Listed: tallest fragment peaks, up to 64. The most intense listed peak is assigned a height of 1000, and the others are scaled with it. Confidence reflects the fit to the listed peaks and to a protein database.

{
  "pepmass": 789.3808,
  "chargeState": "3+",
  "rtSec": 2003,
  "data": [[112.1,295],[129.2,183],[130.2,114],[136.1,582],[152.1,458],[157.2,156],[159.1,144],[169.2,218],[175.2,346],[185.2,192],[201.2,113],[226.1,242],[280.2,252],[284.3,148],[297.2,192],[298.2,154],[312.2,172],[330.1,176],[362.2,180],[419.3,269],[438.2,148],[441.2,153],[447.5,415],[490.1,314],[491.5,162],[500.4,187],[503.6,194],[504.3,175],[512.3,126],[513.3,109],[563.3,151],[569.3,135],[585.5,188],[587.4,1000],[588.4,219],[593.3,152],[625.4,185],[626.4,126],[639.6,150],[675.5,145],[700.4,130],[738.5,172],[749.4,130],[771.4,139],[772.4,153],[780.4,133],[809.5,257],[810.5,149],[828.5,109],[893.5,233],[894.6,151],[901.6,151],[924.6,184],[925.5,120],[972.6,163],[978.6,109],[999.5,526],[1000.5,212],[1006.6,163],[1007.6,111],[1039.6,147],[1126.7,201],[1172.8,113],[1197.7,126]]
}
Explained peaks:
136.1,immonium Y
157.2,y_1-H2O
159.1,immonium W
175.2,y_1
441.2,y_3
447.5,b_8^2
512.3,y_4
563.3,b_5
585.5,b_10^2
625.4,y_5
738.5,y_6
749.4,b_6
809.5,y_7
810.5,y_7 M+1
893.5,b_8
894.6,b_8 M+1
924.6,y_8
925.5,y_8 M+1
978.6,a_9
999.5,y_18-H2O^2
1006.6,b_9
1007.6,b_9 M+1
1039.6,y_9
1126.7,y_10
1197.7,y_11
Ranking:
* HRGPDWSGIYASDN(deam)AILAHER | 0.90
Mods: deamidation on N14 | Molecular formula: C103H152N32O33 | Calculated monoisotopic mass: 2365.1200 Da | Precursor mass error: +0.3 ppm | Explained intensity: 40% | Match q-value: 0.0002 | Source protein: Asparagine synthetase B [glutamine-hydrolyzing] (asnB, P22106) | Location: 30-50 | Protein's organism: Escherichia coli

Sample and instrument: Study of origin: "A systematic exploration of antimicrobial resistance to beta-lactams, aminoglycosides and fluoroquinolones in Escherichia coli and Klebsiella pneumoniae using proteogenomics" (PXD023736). Species: Escherichia coli. Sample details: material: cell pellet; medium: Mueller-Hinton II broth; time: overnight culture. Digested with trypsin. Fragment spectra were generated by HCD and measured on Orbitrap Fusion Lumos. The fragment scans are low resolution (about ±0.5 m/z).